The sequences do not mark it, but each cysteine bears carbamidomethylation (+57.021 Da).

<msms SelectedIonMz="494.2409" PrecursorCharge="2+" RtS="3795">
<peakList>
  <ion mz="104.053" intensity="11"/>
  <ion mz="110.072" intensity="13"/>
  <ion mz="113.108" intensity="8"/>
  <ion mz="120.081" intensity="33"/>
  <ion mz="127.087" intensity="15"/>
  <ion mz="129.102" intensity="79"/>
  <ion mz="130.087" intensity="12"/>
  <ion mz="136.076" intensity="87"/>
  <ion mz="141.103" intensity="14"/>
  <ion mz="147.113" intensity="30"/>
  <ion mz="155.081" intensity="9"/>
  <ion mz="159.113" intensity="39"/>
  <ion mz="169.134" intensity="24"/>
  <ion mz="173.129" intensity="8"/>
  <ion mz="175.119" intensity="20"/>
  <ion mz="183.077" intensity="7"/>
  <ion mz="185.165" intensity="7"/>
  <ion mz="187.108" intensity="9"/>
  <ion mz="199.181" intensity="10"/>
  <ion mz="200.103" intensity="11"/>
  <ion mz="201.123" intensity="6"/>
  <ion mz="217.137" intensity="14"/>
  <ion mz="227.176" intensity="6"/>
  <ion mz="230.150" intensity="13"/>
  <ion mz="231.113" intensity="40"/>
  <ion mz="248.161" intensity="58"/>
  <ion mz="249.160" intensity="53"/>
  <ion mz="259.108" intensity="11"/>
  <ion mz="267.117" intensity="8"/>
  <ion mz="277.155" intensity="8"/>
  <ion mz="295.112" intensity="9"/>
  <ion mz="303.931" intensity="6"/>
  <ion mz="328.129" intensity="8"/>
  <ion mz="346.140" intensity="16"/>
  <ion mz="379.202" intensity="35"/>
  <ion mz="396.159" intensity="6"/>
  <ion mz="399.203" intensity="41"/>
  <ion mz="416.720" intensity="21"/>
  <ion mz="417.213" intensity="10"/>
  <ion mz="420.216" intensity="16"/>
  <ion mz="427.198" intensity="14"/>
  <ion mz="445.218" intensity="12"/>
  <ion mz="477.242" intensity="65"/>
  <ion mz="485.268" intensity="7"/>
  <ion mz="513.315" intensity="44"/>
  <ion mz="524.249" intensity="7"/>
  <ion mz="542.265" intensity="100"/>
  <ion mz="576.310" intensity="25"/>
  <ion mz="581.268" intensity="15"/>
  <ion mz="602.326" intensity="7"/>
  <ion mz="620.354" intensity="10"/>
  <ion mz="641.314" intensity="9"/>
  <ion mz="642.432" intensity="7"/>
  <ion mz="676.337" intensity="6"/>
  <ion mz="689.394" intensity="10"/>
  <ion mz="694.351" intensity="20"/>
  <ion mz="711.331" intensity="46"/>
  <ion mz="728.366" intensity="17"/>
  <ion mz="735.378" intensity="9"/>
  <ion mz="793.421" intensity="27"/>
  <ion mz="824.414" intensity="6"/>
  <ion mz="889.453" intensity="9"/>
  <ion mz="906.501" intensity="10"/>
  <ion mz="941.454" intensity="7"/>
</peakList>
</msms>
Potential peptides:
1. YIYQEGSK (75%)
2. something unlisted (25%)
Precursor neutral mass: 986.467 Da
Assigned peaks: 147.113 y1, 711.331 y6, 824.414 y7, 277.155 b2, 129.102 y1-H2O, 130.087 y1-NH3, 249.160 a2, 136.076 immonium Y

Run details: Organism of origin: Mus musculus. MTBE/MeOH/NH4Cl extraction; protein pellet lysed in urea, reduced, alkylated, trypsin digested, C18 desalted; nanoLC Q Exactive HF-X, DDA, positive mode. Recorded for this sample: genotype: wild type; health: healthy. Digestion of the proteins employed trypsin. The measurements used Q Exactive HF-X as the mass spectrometer and HCD for fragmentation.